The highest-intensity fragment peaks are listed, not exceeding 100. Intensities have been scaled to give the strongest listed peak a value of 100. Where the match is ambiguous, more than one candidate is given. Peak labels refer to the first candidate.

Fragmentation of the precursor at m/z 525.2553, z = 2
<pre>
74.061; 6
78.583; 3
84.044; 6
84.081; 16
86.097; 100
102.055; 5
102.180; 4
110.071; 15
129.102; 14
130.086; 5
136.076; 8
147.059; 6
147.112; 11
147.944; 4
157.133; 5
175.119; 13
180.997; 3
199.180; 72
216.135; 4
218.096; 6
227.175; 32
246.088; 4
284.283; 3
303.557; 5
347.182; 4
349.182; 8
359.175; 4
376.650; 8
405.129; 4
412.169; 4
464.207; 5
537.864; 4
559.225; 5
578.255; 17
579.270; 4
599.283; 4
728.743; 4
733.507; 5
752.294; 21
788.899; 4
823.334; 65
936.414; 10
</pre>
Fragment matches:
m/z 175.12: y1
m/z 349.18: y3
m/z 464.21: y4
m/z 578.26: y5
m/z 752.29: y6
m/z 376.65: y6++
m/z 823.33: y7
m/z 412.17: y7++
m/z 936.41: y8
m/z 227.18: b2
m/z 199.18: a2
m/z 218.10: internal AC(pam)-CO
m/z 246.09: internal AC(pam)
m/z 359.18: internal LAC(pam)
m/z 86.10: L/I immonium
First choice: ILAC(pam)NDSSR, probability 0.99
Modified residues: propionamide on C4; Elemental formula: C41H72N14O16S; Error: -1.0 ppm; Matched intensity: 70%; Protein: TBC1 domain family member 24 (TBC1D24, Q29RJ2); Organism: Bos taurus; Measured neutral mass: 1048.496 Da; Order not shown by the fragments: none

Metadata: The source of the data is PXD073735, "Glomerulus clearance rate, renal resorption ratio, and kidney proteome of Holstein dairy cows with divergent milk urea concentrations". The origin of the sample is Bos taurus. The study asks why Holstein dairy cows with high milk urea concentrations have lower renal clearance of urea, uric acid and creatinine. It compares renal clearance and the kidney cortex and medulla proteome of 9 high-milk-urea cows with 9 low-milk-urea cows kept on the same diet. Sample conditions: strain: German Holstein; material: kidney cortex and medulla; medium: total mixed ration, 15% crude protein. The peptides come from proteins digested with trypsin. Measured on Q Exactive HF.